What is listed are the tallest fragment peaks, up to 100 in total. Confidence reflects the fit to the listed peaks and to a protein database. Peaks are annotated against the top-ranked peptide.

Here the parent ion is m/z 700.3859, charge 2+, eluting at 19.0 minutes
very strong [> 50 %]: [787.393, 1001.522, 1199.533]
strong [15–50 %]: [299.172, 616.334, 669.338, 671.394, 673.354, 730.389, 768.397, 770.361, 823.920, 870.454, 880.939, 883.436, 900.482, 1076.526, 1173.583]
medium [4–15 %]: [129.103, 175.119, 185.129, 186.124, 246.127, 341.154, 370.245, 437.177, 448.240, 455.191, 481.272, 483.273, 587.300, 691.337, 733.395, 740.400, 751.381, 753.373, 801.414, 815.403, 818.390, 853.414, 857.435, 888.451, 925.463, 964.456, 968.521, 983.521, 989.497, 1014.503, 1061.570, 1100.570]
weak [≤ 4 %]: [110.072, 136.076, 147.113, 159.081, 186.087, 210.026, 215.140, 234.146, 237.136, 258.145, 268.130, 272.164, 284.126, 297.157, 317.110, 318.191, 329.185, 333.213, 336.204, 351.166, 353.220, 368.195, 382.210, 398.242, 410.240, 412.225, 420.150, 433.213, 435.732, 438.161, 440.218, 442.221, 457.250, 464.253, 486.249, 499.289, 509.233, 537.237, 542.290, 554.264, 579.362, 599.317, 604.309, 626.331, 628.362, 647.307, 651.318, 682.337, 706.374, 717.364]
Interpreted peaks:
175.119: y1 +R
616.334: y6
673.354: y7 +G
730.389: y8 +G
801.414: y9 +A
888.451: y10 +S
989.497: y11 +T
1076.526: y12 +S
1173.583: y13 +P
587.300: y13 2+
599.317: y6-NH3
870.454: y10-H2O
435.732: y10-H2O 2+
486.249: y11-H2O 2+
186.087: internal-AGG
Best match: LLPSTSAGGAAALDR, 0.95
Formula: C59H102N18O21
Explained intensity: 21%
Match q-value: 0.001
Protein: Piwi domain-containing protein (PPAR00522_LOCUS13428, A0A7S0YMG6)
Measured neutral mass: 1398.757 Da
Order not shown by the fragments: A10-D14
Probable second peptide in the scan: LANVTINGPADVSK (2+, m/z 699.88): y1 147.113, b2 185.129, y2 234.146, b3 299.172, y3 333.213, b4 398.242, y4 448.240, b5 499.289, y8 787.393, y10 1001.522

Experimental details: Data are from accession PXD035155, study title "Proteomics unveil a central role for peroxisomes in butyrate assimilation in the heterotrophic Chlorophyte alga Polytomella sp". The biological material was derived from Polytomella sp. SAG 198.80. enzyme=trypsin. Acquired on Q Exactive HF.